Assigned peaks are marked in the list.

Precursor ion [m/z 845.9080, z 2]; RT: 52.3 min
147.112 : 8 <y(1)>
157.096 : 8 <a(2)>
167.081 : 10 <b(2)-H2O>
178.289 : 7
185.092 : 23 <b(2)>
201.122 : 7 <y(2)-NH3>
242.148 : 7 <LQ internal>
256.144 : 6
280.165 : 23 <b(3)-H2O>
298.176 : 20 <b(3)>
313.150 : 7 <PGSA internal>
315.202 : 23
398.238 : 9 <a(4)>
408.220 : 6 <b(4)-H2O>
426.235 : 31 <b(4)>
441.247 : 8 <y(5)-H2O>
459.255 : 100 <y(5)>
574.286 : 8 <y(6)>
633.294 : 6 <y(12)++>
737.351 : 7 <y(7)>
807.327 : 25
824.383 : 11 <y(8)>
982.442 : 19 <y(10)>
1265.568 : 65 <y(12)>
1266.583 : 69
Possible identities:
* PSLQPWSASYDPGSAK 99%
Elemental formula: C76H111N19O25
Error: +0.9 ppm
Bonds covered: 9 of 15
Protein: Carbonic anhydrase 3 (Ca3, P16015)
Protein's organism: Mus musculus
Stretches of unproven order: P1-S2, P5-W6, S7-A8, P12-A15

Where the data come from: Sample species: Mus musculus. Recorded for this sample: material: tibialis anterior muscle (pooled); extract: diGly (K-ε-GG) ubiquitin remnant peptide enrichment. Protease for the digest: trypsin. For these measurements the instrument was Orbitrap Fusion Lumos and fragmentation was done by HCD.